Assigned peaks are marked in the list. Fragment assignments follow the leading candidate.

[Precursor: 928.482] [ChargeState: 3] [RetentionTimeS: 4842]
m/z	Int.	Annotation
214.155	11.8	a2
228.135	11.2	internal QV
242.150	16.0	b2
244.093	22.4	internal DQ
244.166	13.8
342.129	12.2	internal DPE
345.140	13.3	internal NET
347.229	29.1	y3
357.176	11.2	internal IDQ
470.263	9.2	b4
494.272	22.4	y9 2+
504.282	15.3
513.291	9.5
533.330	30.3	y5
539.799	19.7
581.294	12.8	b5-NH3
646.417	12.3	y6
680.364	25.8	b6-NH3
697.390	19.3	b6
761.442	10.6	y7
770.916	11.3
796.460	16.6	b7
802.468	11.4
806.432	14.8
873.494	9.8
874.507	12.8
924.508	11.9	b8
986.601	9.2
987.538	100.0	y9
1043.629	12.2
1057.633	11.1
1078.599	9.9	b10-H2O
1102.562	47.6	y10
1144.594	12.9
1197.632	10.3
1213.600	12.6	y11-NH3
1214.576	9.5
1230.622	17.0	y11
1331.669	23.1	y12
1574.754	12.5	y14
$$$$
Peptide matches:
1) QLIDQVVQTALNETQDPEDISVTVK	0.99
Elemental formula: C119H199N31O45
Calculated monoisotopic mass: 2782.4236 Da
Share of listed intensity explained: 74%
Bonds covered: 14 of 24
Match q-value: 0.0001
Protein match: Clathrin heavy chain (PSYICH_LOCUS11920, A0A9P0GDL2)
Residues: 976-1000
Organism: Psylliodes chrysocephalus
Neutral mass: 2782.424 Da
Residues whose order the peaks leave open: Q1-L2, I3-D4, Q5-V6, T9-L11, N12-E13, P17-E18, S21-V22, T23-K25

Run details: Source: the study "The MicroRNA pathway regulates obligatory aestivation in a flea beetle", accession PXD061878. The sample analysed here came from Psylliodes chrysocephalus. Experimental condition: material: whole body, adult females (pool of 4). The proteins underwent trypsin digestion. These are HCD spectra acquired on Q Exactive.